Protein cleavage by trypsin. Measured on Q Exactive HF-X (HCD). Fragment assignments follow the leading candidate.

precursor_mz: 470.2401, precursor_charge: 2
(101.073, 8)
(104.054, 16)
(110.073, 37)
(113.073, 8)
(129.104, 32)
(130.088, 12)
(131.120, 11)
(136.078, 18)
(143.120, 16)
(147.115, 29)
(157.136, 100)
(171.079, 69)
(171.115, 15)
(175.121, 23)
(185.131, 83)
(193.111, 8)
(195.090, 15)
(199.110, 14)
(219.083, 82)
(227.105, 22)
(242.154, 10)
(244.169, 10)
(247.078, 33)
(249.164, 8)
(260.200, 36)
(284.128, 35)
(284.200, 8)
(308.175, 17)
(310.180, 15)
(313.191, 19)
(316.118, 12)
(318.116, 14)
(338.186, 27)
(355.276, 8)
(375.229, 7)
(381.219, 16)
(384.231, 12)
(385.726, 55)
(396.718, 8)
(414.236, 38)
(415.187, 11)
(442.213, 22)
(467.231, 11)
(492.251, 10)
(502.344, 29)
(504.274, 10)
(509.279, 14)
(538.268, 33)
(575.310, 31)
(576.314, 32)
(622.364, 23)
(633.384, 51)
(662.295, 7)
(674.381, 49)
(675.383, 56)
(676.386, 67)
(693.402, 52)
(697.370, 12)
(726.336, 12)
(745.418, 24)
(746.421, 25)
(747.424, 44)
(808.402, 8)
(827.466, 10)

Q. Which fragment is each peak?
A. 147.12 -> y1 +K | 310.18 -> y2 +Y | 381.22 -> y3 +A | 509.28 -> y4 +Q | 622.36 -> y5 +I | 693.40 -> y6 +A | 247.08 -> b2 +DM | 318.12 -> b3 +A | 129.10 -> y1-H2O | 130.09 -> y1-NH3 | 492.25 -> y4-NH3 | 219.08 -> a2 | 313.19 -> AIQ internal | 384.23 -> AIQA internal | 101.07 -> imm. Q | 104.05 -> imm. M | 136.08 -> imm. Y

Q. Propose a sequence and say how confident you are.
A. DMAIQAYK (prob. 0.99)

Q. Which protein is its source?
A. D-alanine--D-alanine ligase (ddl, A0A9Q3SWR8, Leuconostoc gasicomitatum), residues 285 to 292.

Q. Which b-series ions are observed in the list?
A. b2 and b3.

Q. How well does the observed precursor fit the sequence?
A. By calculation the m/z is 470.2339, which means an error of +13.3 ppm.

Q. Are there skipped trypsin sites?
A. The peptide contains none.